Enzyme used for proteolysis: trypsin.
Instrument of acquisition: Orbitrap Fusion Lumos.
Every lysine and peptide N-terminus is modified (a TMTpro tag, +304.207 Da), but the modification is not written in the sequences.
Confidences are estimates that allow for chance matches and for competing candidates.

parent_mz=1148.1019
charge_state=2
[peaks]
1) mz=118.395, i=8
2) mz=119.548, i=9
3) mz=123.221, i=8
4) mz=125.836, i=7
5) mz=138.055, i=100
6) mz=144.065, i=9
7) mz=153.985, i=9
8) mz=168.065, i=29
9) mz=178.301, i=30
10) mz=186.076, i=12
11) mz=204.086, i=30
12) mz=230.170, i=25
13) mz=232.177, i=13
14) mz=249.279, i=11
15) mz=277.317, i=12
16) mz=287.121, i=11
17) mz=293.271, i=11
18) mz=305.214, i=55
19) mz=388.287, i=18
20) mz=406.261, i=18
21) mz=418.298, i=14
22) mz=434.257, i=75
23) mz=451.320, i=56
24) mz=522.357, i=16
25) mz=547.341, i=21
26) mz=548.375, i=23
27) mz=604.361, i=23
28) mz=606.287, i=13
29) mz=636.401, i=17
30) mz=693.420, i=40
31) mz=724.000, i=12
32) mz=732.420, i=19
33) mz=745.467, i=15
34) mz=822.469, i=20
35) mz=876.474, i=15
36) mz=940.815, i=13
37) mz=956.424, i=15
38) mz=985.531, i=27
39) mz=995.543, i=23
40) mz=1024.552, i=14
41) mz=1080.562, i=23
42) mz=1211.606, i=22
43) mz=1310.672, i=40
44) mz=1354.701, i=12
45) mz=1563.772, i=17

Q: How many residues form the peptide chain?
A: The peptide is 16 residues long.

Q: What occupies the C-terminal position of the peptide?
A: Lysine, symbol K.

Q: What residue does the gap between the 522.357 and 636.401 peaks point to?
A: A residue mass of 114.043, that of asparagine (N), matches the observed gap of 114.044.

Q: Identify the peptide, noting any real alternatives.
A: ELGQGSFGMVYEGNAK
Probability: 0.99

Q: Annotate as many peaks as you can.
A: b1 at 434.257, y1 at 451.320, cleaved tag at 305.214, b10 at 1310.672, y4 at 693.420, y6 at 985.531, b8 at 1080.562, b3 at 604.361, b9 at 1211.606, b2 at 547.341, y5 at 822.469, b4 at 732.420, a1 at 406.261, y3 at 636.401, y12 at 1563.772, y2 at 522.357, b6 at 876.474

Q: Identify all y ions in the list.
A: y1, y2, y3, y4, y5, y6 and y12.